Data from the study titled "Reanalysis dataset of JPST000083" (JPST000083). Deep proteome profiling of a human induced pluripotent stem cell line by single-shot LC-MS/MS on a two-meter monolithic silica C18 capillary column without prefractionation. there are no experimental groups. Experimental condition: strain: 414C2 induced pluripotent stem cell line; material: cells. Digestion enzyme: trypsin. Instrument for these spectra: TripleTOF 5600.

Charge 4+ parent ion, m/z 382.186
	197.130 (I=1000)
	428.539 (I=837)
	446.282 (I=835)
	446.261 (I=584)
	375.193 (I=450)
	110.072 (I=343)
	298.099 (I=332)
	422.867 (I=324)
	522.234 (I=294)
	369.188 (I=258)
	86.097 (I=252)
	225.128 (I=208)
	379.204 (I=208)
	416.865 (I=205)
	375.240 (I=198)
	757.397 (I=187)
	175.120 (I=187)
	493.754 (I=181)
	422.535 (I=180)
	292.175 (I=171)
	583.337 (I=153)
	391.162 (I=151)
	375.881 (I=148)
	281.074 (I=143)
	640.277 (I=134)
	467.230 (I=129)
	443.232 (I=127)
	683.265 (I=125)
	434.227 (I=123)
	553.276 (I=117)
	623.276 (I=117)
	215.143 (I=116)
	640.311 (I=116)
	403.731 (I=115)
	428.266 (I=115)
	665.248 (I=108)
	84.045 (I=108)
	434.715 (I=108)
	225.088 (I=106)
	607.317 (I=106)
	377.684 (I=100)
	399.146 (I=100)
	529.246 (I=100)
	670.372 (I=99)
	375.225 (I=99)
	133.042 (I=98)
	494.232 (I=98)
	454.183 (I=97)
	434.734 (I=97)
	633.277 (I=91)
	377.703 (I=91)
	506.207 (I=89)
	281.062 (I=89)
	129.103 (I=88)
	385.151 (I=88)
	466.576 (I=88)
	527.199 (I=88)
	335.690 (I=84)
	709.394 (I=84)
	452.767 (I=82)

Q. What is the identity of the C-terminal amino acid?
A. R (arginine).

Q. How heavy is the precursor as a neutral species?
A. 1524.715 Da, from (m/z − 1.00728) × 4.

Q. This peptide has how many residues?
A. Length: 13 residues.

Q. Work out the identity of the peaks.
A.
- 84.045: immonium E-H2O
- 86.097: immonium L/I
- 110.072: immonium H
- 133.042: immonium C(cam)
- 175.120: y1
- 215.143: a2
- 225.128: b2-H2O
- 292.175: y5++
- 335.690: y6++
- 375.193: y10+++
- 375.240: y3
- 377.684: precursor-H2O++++
- 379.204: y7++
- 385.151: b3-H2O
- 399.146: internal C(cam)HT
- 428.266: y4-H2O
- 428.539: y11+++
- 434.227: y8-H2O++
- 434.715: y8-NH3++
- 443.232: y8++
- 446.282: y4
- 493.754: y9++
- 553.276: y10-H2O++
- 583.337: y5
- 623.276: b5-H2O
- 670.372: y6
- 757.397: y7

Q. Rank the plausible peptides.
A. ELC(cam)HTQSSHASLR
Assignment confidence: confident
Competing matches: none in contention

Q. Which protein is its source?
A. Ribosome-binding protein 1 (RRBP1, Q9P2E9), residues 890 to 902.

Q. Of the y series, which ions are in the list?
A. y1, y3, y4, y5, y6, y7, y8, y9, y10 and y11.